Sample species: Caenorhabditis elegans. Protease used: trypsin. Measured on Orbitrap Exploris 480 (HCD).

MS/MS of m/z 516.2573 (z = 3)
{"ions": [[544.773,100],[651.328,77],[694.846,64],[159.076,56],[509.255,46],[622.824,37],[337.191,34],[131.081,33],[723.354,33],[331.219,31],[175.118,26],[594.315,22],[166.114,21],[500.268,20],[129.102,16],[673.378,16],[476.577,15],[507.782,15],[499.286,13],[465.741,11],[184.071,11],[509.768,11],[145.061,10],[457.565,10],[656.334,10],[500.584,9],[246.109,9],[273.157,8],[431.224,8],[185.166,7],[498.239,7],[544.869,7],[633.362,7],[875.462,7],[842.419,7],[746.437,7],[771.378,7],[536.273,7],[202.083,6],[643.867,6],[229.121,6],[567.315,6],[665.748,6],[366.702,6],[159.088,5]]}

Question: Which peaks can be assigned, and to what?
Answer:
175.118: y1
331.219: y2
166.114: y2++
273.157: y4++
673.378: y6
337.191: y6++
465.741: y9++
509.255: y10++
544.773: y11++
594.315: y12++
622.824: y13++
651.328: y14++
694.846: y15++
723.354: y16++
159.076: b2
246.109: b3
771.378: y7-NH3
842.419: y8-NH3
131.081: a2
145.061: internal GS
184.071: internal GSG-H2O
202.083: internal GSG

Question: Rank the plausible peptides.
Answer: TGSGGVASAADAGVDRR (prob. 0.99)

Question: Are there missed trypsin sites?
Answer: Missed cleavages: 1; C-terminal to R16.